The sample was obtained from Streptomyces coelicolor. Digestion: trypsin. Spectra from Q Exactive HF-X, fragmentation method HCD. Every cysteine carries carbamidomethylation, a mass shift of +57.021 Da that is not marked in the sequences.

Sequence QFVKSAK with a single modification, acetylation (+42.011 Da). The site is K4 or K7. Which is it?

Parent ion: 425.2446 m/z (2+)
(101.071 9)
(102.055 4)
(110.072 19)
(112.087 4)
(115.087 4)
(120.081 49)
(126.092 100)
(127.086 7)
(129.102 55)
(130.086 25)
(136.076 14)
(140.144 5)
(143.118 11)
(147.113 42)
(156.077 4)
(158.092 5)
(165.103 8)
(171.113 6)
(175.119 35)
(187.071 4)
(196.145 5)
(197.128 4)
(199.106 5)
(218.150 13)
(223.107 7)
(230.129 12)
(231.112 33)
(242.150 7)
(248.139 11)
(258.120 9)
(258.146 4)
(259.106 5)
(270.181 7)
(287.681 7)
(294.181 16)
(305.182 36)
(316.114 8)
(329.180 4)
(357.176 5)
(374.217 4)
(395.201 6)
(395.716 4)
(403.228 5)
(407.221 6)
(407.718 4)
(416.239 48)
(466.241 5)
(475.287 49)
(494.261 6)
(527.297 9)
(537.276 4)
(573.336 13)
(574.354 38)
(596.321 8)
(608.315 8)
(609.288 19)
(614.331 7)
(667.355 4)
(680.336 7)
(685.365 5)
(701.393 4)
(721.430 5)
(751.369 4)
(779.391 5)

The position is K4, as in QFVK[+42.0106]SAK. A modification at K4 accounts for y1 at 147.113, y2 at 218.150 and y3 at 305.182, whereas one at K7 does not.

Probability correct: 0.99
Ion assignments: 101.071 a1; 120.081 Imm-F; 126.092 Imm-K(ac)-NH3; 129.102 y1-H2O; 130.086 y1-NH3; 143.118 Imm-K(ac); 147.113 y1; 218.150 y2; 248.139 a2; 258.146 K[+42.0106]S internal; 259.106 b2-NH3; 270.181 VK[+42.0106] internal; 287.681 y5++; 305.182 y3; 329.180 K[+42.0106]SA internal; 416.239 precursor-H2O++; 475.287 y4; 527.297 b4-H2O; 574.354 y5; 614.331 b5-H2O; 685.365 b6-H2O; 721.430 y6